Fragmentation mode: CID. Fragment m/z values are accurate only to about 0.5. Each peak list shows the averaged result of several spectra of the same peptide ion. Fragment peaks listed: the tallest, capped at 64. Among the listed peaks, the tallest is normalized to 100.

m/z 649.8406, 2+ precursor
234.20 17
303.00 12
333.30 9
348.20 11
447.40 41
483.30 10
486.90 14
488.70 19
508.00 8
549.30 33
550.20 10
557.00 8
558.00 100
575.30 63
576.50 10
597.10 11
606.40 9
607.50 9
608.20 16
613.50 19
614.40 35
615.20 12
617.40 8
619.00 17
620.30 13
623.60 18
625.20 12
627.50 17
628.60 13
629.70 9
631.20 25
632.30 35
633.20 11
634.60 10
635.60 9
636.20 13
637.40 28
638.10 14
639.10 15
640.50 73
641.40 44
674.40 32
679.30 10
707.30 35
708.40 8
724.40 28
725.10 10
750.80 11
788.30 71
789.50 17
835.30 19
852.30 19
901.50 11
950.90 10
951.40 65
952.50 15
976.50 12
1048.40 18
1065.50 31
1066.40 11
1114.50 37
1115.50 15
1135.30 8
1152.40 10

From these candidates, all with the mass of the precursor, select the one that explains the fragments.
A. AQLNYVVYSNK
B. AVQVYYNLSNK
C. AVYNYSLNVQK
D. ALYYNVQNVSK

Option D.

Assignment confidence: 99%
Identified fragments: [(558.00, "y9^2"), (640.50, "parent-H2O^2"), (788.30, "y7"), (951.40, "y8"), (575.30, "y5"), (447.40, "y4"), (1114.50, "y9"), (614.40, "y10^2"), (707.30, "b6-NH3"), (674.40, "y6"), (1065.50, "b9"), (724.40, "b6"), (835.30, "b7-NH3"), (852.30, "b7"), (1048.40, "b9-NH3"), (234.20, "y2"), (608.20, "b5-NH3"), (1115.50, "y9 M+1"), (952.50, "y8 M+1"), (625.20, "b5"), (1066.40, "b9 M+1"), (348.20, "b3"), (1152.40, "b10"), (483.30, "a4"), (333.30, "y3"), (708.40, "b6-NH3 M+1"), (1135.30, "b10-NH3")]